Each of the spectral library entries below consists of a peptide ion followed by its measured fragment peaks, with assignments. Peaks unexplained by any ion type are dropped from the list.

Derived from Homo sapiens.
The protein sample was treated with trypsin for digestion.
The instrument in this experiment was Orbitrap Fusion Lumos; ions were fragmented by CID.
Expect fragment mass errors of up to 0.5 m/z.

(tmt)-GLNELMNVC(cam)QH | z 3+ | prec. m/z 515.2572
509.3	100.0% prec-H2O+++
444.2	91.3% y3+
550.9	64.5% b8++
756.4	52.6% b5+
657.2	50.8% y5+
643.3	47.3% b4+
378.7	38.1% b5++
788.4	31.3% y6+
394.7	25.9% y6++
501.3	21.0% b7++
543.2	20.1% y4+
658.2	12.4% y5+ 13C
771.3	11.9% y6-NH3+
757.4	8.8% b5+ 13C
789.3	8.6% y6+ 13C
497.3	8.3% b3-NH3+
329.1	8.2% y5++
887.5	8.1% b6+
369.7	6.7% b5-H2O++
1001.5	6.5% b7+
435.4	5.9% b6-H2O++
644.4	5.6% b4+ 13C
451.3	5.4% y7++
445.2	5.0% y3+ 13C
Reliability: 99%